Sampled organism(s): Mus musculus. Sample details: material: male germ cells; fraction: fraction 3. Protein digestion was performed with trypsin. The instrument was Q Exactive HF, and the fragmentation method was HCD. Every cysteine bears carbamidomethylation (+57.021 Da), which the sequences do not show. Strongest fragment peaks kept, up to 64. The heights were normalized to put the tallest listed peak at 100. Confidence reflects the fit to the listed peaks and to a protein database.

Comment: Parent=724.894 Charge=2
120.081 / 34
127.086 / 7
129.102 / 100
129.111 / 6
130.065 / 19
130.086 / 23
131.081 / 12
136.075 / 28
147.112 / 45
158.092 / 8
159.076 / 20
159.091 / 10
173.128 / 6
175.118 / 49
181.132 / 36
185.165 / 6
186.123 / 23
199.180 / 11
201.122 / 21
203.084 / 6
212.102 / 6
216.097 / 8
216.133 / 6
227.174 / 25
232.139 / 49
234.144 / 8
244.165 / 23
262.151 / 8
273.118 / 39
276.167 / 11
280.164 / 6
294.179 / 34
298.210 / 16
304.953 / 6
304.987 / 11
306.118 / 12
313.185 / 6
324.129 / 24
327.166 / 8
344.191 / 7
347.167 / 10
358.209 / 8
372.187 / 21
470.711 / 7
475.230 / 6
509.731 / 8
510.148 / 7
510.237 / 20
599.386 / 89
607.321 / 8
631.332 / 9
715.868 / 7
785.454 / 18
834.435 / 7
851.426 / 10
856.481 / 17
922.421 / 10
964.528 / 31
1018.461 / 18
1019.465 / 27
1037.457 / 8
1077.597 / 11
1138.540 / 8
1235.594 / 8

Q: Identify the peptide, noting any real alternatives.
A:
1. SANVLLDQHLNPK	99%

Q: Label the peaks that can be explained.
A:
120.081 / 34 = unassigned
127.086 / 7 = unassigned
129.102 / 100 = y(1)-H2O
129.111 / 6 = unassigned
130.065 / 19 = unassigned
130.086 / 23 = y(1)-NH3
131.081 / 12 = a(2)
136.075 / 28 = unassigned
147.112 / 45 = y(1)
158.092 / 8 = unassigned
159.076 / 20 = b(2)
159.091 / 10 = unassigned
173.128 / 6 = unassigned
175.118 / 49 = unassigned
181.132 / 36 = unassigned
185.165 / 6 = unassigned
186.123 / 23 = unassigned
199.180 / 11 = unassigned
201.122 / 21 = unassigned
203.084 / 6 = unassigned
212.102 / 6 = unassigned
216.097 / 8 = unassigned
216.133 / 6 = unassigned
227.174 / 25 = unassigned
232.139 / 49 = unassigned
234.144 / 8 = unassigned
244.165 / 23 = y(2)
262.151 / 8 = unassigned
273.118 / 39 = b(3)
276.167 / 11 = unassigned
280.164 / 6 = unassigned
294.179 / 34 = unassigned
298.210 / 16 = unassigned
304.953 / 6 = unassigned
304.987 / 11 = unassigned
306.118 / 12 = unassigned
313.185 / 6 = unassigned
324.129 / 24 = unassigned
327.166 / 8 = unassigned
344.191 / 7 = a(4)
347.167 / 10 = unassigned
358.209 / 8 = y(3)
372.187 / 21 = b(4)
470.711 / 7 = unassigned
475.230 / 6 = unassigned
509.731 / 8 = unassigned
510.148 / 7 = unassigned
510.237 / 20 = unassigned
599.386 / 89 = unassigned
607.321 / 8 = unassigned
631.332 / 9 = unassigned
715.868 / 7 = unassigned
785.454 / 18 = unassigned
834.435 / 7 = unassigned
851.426 / 10 = y(7)
856.481 / 17 = unassigned
922.421 / 10 = unassigned
964.528 / 31 = y(8)
1018.461 / 18 = unassigned
1019.465 / 27 = unassigned
1037.457 / 8 = unassigned
1077.597 / 11 = y(9)
1138.540 / 8 = unassigned
1235.594 / 8 = unassigned